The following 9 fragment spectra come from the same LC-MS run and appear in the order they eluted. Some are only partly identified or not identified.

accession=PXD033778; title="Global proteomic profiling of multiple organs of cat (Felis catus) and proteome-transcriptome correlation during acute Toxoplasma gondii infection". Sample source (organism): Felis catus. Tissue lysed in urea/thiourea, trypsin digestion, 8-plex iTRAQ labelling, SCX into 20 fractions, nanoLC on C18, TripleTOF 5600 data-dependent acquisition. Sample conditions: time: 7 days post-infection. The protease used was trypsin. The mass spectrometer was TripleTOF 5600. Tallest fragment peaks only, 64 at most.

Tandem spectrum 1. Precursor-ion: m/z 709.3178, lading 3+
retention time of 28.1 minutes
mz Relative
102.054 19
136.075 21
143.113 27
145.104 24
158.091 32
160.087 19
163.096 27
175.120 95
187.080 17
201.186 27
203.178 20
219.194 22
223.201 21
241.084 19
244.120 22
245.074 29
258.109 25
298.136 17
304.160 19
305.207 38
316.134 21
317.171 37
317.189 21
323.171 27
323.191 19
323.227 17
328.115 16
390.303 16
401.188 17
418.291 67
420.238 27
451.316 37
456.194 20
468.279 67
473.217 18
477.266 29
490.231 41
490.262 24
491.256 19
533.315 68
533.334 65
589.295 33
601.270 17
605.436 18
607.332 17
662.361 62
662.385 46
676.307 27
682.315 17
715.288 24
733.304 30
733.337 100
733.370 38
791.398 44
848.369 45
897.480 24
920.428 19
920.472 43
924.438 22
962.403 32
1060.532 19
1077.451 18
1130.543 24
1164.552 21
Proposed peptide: (itraq8)-LDEEEEDNDGGEWER (almost certain)
Precursor error: +13.6 ppm
Explained intensity: 36%
Cleavages seen: 11 of 14
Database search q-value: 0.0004
Order not fixed by the main ion series: E5-D7, G11-E12
Marked peaks: 175.12 y1; 304.16 y2; 490.23 y3; 676.31 y5; 733.34 y6; 848.37 y7; 962.40 y8; 418.29 b1; 533.32 b2; 662.36 b3; 791.40 b4; 158.09 y1-NH3; 473.22 y3-NH3; 601.27 y4-H2O; 390.30 a1; 102.05 imm(E)

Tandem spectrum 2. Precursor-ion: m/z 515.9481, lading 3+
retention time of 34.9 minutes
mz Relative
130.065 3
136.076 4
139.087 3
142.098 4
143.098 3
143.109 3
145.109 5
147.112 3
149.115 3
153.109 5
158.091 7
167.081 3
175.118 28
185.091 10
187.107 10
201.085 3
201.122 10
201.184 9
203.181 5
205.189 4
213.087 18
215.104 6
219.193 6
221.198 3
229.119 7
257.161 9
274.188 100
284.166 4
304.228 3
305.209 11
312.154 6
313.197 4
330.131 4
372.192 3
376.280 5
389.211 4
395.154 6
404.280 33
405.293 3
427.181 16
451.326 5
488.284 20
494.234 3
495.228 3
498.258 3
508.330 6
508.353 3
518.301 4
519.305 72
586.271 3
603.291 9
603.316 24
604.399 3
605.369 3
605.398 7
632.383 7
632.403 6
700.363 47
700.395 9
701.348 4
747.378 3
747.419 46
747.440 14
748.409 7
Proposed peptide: (itraq8)-VDIDVPDVDVR (almost certain)
Precursor error: -8.3 ppm
Explained intensity: 74%
Cleavages seen: 10 of 10
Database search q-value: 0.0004
Order not fixed by the main ion series: none
Marked peaks: 175.12 y1; 274.19 y2; 389.21 y3; 488.28 y4; 603.32 y5; 700.36 y6; 404.28 b1; 519.31 b2; 632.38 b3; 747.42 b4; 158.09 y1-NH3; 257.16 y2-NH3; 372.19 y3-NH3; 376.28 a1; 604.40 a3; 185.09 int(PD-CO); 187.11 int(DV-CO); 201.12 int(DI-CO); 213.09 int(PD); 215.10 int(DV); 229.12 int(DI); 312.15 int(DVP); 330.13 int(DVD); 427.18 int(DVPD); 305.21 whole tag

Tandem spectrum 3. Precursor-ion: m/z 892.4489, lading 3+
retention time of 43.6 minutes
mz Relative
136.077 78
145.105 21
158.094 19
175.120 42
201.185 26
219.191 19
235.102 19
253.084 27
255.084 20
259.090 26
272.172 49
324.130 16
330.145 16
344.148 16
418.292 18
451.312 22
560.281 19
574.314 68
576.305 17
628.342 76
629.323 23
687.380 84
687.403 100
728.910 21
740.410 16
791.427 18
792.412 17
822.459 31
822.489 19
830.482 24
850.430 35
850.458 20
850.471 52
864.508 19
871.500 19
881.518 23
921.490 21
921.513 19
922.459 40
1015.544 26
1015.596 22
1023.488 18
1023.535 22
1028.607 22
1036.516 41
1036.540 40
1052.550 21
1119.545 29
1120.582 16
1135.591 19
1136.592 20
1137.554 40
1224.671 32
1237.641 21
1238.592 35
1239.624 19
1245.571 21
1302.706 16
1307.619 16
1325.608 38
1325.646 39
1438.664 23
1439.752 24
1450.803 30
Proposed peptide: (itraq8)-TM(ox)M(ox)AC(cam)GGSIQTSVNALSADVLGR (about even)
Marked peaks: 175.12 y1; 830.48 y8; 1015.54 y10; 1302.71 y13; 1245.57 b9; 158.09 y1-NH3

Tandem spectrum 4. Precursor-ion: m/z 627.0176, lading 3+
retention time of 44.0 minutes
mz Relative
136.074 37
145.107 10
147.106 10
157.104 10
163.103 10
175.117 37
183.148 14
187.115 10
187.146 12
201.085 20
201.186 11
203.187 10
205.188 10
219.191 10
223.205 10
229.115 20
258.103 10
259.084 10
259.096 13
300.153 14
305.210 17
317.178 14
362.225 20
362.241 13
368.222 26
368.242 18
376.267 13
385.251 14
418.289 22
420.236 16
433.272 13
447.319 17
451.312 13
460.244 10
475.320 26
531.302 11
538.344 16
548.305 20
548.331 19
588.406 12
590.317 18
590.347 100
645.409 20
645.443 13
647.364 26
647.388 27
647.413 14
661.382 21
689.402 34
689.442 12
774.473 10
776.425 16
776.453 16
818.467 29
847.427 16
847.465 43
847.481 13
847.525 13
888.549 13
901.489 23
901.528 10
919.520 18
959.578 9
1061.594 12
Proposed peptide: (itraq8)-GIDVETIAEVYPIR (almost certain)
Precursor error: -5.1 ppm
Explained intensity: 45%
Cleavages seen: 11 of 13
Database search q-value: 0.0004
Order not fixed by the main ion series: V10-Y11, P12-I13
Marked peaks: 175.12 y1; 385.25 y3; 647.39 y5; 776.43 y6; 847.47 y7; 1061.59 y9; 531.30 y9^2; 362.24 b1; 475.32 b2; 590.35 b3; 689.40 b4; 818.47 b5; 919.52 b6; 901.49 b6-H2O; 447.32 a2; 201.09 int(AE); 300.15 int(AEV); 136.07 imm(Y); 305.21 whole tag

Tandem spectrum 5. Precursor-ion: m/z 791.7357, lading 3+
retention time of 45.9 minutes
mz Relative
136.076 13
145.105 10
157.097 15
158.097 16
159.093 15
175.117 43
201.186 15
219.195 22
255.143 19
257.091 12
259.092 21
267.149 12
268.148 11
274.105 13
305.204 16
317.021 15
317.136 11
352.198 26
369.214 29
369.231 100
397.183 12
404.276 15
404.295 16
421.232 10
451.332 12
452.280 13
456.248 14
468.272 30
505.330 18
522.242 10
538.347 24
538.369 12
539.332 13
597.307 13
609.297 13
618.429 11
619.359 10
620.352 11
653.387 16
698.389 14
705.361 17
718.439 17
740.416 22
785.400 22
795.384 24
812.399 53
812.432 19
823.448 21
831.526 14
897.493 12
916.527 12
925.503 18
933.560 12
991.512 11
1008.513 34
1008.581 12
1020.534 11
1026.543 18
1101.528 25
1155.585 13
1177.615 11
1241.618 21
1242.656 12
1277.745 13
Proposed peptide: (itraq8)-YETNLTFVGC(cam)VGMLDPPR (almost certain)
Precursor error: +1.7 ppm
Explained intensity: 39%
Cleavages seen: 9 of 17
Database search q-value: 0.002
Order not fixed by the main ion series: T3-N4, F7-V8, G9-V11, G12-D15
Marked peaks: 175.12 y1; 369.23 y3; 785.40 y7; 1101.53 y10; 468.27 b1; 597.31 b2; 812.40 b4; 925.50 b5; 1026.54 b6; 255.14 y2-NH3; 352.20 y3-NH3; 795.38 b4-NH3; 1008.51 b6-H2O; 1155.59 b7-H2O; 136.08 imm(Y)

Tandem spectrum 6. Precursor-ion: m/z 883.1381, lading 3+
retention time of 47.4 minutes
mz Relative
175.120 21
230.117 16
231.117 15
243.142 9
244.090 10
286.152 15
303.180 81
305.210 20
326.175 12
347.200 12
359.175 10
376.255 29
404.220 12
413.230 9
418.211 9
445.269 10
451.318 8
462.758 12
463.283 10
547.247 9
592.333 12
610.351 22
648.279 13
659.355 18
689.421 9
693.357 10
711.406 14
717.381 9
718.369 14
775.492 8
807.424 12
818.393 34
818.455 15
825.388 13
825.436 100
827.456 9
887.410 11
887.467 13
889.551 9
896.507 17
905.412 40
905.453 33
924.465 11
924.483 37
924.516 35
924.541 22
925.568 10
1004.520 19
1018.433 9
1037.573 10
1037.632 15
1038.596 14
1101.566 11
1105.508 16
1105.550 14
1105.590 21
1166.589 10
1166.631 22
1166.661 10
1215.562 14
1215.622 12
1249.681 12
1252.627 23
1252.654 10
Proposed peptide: (itraq8)-ASFTNVIETQFTVSGLTEDQR (highly likely)
Precursor error: +18.2 ppm
Explained intensity: 50%
Cleavages seen: 16 of 20
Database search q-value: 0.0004
Order not fixed by the main ion series: I7-E8, T9-Q10, G15-T17
Marked peaks: 175.12 y1; 303.18 y2; 418.21 y3; 547.25 y4; 818.39 y7; 905.45 y8; 1004.52 y9; 1105.55 y10; 1252.63 y11; 376.26 b1; 463.28 b2; 610.35 b3; 711.41 b4; 825.44 b5; 924.52 b6; 1166.63 b8; 286.15 y2-NH3; 887.41 y8-H2O; 445.27 b2-H2O; 592.33 b3-H2O; 807.42 b5-H2O; 1249.68 b9-H2O; 230.12 int(TQ)

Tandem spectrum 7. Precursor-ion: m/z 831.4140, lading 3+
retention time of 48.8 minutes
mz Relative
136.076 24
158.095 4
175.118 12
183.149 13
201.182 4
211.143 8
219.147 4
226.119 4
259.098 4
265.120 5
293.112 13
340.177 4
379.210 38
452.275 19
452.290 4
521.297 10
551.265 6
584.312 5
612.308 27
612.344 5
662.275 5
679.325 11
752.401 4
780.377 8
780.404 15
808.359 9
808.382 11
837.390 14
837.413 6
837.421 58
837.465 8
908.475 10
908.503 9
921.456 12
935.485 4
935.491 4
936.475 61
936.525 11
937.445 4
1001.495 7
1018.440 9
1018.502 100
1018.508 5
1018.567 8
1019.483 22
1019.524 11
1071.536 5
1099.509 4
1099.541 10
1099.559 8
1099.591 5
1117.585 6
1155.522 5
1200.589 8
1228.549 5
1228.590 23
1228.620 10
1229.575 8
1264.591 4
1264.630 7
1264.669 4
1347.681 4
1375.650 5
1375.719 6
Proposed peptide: (itraq8)-FC(cam)PAGVYEFVPLEQGDGFR (almost certain)
Precursor error: +2.1 ppm
Explained intensity: 66%
Cleavages seen: 15 of 18
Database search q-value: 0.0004
Order not fixed by the main ion series: P3-A4, G15-D16, G17-F18
Marked peaks: 175.12 y1; 379.21 y3; 551.27 y5; 679.33 y6; 808.36 y7; 921.46 y8; 1018.50 y9; 1117.59 y10; 1264.63 y11; 452.28 b1; 612.31 b2; 780.40 b4; 837.42 b5; 936.48 b6; 1099.56 b7; 1228.59 b8; 1375.65 b9; 158.10 y1-NH3; 584.31 a2; 908.50 a6; 183.15 int(PL-CO); 211.14 int(PL); 226.12 int(PAG); 265.12 int(YE-CO); 293.11 int(YE); 136.08 imm(Y)

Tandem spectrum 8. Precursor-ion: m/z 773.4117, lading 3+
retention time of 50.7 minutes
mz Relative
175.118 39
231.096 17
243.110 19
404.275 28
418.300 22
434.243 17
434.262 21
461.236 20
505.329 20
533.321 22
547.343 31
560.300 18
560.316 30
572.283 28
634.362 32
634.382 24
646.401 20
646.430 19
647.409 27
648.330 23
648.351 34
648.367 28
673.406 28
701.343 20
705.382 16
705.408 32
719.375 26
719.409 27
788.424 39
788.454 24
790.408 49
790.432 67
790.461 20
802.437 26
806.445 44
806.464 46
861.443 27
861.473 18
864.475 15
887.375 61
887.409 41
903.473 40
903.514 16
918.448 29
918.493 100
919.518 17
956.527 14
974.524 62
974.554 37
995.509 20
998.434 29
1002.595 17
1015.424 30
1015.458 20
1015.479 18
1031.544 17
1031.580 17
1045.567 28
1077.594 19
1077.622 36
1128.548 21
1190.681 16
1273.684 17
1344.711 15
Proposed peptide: (itraq8)-VTEATITGLIQGEEYSFR (almost certain)
Precursor error: +1.0 ppm
Explained intensity: 25%
Cleavages seen: 11 of 17
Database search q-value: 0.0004
Order not fixed by the main ion series: I6-G8, G12-E14, Y15-F17
Marked peaks: 175.12 y1; 572.28 y4; 887.38 y7; 1015.46 y8; 1128.55 y9; 404.28 b1; 505.33 b2; 634.36 b3; 705.41 b4; 806.46 b5; 1077.62 b8; 1190.68 b9; 998.43 y8-NH3; 788.45 b5-H2O; 1002.60 b7-H2O

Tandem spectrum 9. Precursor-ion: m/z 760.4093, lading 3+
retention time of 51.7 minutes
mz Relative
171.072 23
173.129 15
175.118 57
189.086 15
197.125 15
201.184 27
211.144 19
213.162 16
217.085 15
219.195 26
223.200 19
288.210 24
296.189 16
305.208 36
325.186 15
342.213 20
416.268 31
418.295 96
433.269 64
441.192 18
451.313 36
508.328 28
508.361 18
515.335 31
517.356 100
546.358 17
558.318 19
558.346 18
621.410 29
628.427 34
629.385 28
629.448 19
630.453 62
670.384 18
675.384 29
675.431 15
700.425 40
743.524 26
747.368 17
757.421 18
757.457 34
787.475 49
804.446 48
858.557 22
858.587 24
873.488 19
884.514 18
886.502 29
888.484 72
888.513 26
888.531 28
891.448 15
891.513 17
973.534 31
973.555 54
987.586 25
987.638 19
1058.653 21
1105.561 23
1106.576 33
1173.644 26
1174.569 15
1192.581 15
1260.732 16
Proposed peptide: (itraq8)-IVILDEADSMTSAAQAALR (almost certain)
Precursor error: -3.7 ppm
Explained intensity: 33%
Cleavages seen: 12 of 18
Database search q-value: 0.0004
Order not fixed by the main ion series: S9-M10, T11-A13, Q15-L18
Marked peaks: 175.12 y1; 558.35 y5; 629.39 y6; 888.48 y9; 1106.58 y11; 418.30 b1; 517.36 b2; 630.45 b3; 743.52 b4; 858.56 b5; 987.59 b6; 1058.65 b7; 1173.64 b8; 342.21 y3-NH3